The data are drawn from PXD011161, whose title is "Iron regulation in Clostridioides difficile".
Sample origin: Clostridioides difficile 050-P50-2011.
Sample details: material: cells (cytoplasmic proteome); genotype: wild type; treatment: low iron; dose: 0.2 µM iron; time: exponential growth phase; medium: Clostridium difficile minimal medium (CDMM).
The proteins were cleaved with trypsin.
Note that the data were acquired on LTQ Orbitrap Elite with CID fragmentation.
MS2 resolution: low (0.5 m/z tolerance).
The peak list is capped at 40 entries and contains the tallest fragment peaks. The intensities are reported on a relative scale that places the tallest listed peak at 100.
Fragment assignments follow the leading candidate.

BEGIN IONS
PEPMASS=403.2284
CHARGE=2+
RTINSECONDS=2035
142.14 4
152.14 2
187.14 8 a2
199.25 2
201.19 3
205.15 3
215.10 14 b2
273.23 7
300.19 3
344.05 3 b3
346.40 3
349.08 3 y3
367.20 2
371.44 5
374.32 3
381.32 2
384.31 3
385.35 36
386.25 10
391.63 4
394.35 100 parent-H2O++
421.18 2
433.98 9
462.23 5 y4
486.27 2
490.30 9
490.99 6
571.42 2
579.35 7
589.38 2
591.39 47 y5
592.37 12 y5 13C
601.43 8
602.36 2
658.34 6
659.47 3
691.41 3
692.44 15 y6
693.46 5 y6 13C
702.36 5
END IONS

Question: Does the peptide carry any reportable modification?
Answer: No, none.

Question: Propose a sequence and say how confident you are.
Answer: LTELAMK - 0.95

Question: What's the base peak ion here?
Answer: The peak at m/z 394.35 is parent-H2O++: the whole peptide after loss of water.

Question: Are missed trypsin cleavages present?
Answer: No.

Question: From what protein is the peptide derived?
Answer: Proline racemase (A8DEZ8), residues 195 to 201.

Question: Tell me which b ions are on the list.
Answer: b2 and b3.